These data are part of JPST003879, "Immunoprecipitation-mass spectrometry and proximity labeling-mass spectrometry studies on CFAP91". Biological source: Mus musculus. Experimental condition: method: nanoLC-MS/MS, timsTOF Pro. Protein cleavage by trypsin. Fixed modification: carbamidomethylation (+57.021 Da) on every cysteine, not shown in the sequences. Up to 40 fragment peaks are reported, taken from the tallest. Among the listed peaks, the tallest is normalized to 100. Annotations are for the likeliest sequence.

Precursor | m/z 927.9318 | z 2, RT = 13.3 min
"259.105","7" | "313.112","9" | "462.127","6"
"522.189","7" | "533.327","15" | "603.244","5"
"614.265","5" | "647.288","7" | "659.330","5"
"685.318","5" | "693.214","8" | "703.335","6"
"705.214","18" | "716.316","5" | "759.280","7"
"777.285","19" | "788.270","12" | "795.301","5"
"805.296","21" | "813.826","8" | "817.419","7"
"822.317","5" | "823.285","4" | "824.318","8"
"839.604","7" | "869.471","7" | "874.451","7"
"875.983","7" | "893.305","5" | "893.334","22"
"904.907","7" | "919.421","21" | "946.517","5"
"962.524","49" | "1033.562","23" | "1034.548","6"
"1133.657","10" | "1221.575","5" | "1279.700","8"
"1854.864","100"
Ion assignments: {"b4": 462.13, "y5": 533.33, "b8": 893.33, "parent-NH3(2+)": 919.42, "y9": 962.52, "y10": 1033.56, "y12": 1279.70, "parent": 1854.86}
Suggested sequence: EGDCNFVAPQGFSSVIK (90%)
Calculated monoisotopic mass: 1853.8618 Da
Error: -6.9 ppm
Intensity explained: 49%
Backbone bonds with an ion: 5 of 16
Organism: Mus musculus
Neutral mass: 1853.849 Da
Order not shown by the fragments: E1-C4, F6-V7, P9-F12, S13-K17